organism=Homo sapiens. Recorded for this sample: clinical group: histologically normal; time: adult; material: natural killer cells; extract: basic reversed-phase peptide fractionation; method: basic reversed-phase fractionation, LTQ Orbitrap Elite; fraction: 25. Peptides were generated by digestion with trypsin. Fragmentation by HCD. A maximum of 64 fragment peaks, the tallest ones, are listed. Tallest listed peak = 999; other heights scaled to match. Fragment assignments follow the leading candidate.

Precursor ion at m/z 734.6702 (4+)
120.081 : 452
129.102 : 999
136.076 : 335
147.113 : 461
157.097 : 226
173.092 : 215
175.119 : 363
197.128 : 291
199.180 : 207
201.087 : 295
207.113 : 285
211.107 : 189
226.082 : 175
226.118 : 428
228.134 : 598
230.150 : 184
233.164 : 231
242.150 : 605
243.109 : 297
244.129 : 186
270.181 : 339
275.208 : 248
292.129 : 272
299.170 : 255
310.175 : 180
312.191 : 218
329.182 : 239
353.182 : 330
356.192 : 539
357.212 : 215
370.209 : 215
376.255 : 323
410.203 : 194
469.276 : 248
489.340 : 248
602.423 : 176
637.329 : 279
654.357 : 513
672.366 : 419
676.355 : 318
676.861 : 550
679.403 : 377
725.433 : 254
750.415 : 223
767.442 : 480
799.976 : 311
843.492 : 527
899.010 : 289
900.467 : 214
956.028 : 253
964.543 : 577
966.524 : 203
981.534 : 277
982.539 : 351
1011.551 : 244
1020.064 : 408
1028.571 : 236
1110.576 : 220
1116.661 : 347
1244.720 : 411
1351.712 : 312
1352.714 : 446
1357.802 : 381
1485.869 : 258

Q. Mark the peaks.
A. 129.102 is y1-H2O; 242.150 is internal-QL; 228.134 is b2; 964.543 is y16++; 356.192 is b3; 843.492 is y14++; 654.357 is b6; 767.442 is b7; 147.113 is y1; 1244.720 is y10; 1020.064 is y17-NH3++; 1357.802 is y11; 679.403 is y11++; 1116.661 is y9; 376.255 is y3; 799.976 is y13++; 243.109 is internal-QN; 899.010 is y15-NH3++; 637.329 is b6-NH3; 1485.869 is y12; 299.170 is internal-LQG; 956.028 is y16-NH3++; 469.276 is b4; 489.340 is y4; 275.208 is y2; 329.182 is internal-QSL; 1028.571 is y17++; 750.415 is b7-NH3; 370.209 is internal-QQL; 211.107 is b2-NH3; 230.150 is internal-TK; 602.423 is y5

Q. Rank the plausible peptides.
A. VQQLQGLLQNQSLQLQEQEKLLTKK (secure)

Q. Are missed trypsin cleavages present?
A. Missed cleavage count: 2; located after K20 and K24.

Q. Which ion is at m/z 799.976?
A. The peak at m/z 799.976 comes from y13++, that is, the last 13 residues (LQLQEQEKLLTKK), charge 2+.

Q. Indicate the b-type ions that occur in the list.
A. b2, b3, b4, b6 and b7.